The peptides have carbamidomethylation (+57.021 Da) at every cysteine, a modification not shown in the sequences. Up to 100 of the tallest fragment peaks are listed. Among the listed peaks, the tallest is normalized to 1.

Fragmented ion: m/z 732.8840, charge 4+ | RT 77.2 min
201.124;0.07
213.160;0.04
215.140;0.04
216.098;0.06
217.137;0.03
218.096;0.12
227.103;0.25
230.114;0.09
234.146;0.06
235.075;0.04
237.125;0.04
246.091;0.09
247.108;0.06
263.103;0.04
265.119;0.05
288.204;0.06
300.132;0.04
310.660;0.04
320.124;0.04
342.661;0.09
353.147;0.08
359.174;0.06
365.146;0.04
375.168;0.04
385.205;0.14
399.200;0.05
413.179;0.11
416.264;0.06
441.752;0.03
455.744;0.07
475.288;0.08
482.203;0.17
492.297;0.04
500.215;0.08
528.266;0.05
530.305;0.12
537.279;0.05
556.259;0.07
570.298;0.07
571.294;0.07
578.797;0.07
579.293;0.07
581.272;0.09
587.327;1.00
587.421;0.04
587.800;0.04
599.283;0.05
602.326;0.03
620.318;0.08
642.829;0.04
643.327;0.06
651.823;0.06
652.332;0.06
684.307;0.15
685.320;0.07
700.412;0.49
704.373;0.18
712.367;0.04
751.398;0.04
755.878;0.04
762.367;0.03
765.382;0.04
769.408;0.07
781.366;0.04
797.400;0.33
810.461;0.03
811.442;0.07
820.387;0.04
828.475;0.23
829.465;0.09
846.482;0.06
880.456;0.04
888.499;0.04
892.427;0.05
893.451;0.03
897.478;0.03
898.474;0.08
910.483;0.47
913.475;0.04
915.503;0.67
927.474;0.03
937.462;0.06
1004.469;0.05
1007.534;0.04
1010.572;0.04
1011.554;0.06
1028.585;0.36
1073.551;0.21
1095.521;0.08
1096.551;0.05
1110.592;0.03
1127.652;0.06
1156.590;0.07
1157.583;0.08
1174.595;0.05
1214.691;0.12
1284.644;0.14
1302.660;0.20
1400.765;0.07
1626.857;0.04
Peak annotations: 587.327 = y5, 915.503 = y8, 700.412 = y6, 910.483 = b8, 1028.585 = y9, 797.400 = b7, 227.103 = int. PE, 828.475 = y7, 1073.551 = b9, 1302.660 = b11, 684.307 = b6, 1284.644 = b11-H2O, 530.305 = y4, 1214.691 = y11, 342.661 = b6^2, 230.114 = int. TQ, 898.474 = y8-NH3, 620.318 = b6-CH4SO, 500.215 = int. PEWS, 1157.583 = b10-H2O+i, 579.293 = b10-NH3^2, 1156.590 = b10-H2O, 201.124 = int. LS, 769.408 = a7, 578.797 = b10-H2O^2, 570.298 = y5-NH3, 556.259 = b5, 1400.765 = y12, 811.442 = y7-NH3, 455.744 = b8^2, 846.482 = b8-CH4SO, 1011.554 = y9-NH3, 216.098 = int. SQ, 643.327 = b11-H2O^2+i, 288.204 = y2, 247.108 = int. YT-H2O, 1127.652 = y10, 416.264 = y3, 651.823 = b11^2, 265.119 = int. YT, 537.279 = b9^2, 599.283 = int. PEWSV, 528.266 = b9-H2O^2, 892.427 = b15-H2O^2, 399.200 = b7^2, 1174.595 = b10, 1626.857 = y14, 300.132 = int. GNQ, 235.075 = b2, 587.800 = b10^2, 642.829 = b11-H2O^2, 712.367 = int. PEWSVL, 755.878 = b13-H2O^2, 213.160 = int. VL, 492.297 = int. LHQI, 237.125 = int. YT-CO, 1010.572 = y9-H2O, 1110.592 = b10-CH4SO, 893.451 = b8-NH3
Proposed peptide: M(ox)SALHQIIYTQPEWSVLSQIGNQLR
Confidence: 0.99
Modifications: oxidation on M1; Matched intensity: 74%; Bonds covered: 19 of 24; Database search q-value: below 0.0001; Order not shown by the fragments: M1-S2, A3-H5, P12-E13, L24-R25

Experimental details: Enzyme: trypsin. These are HCD spectra.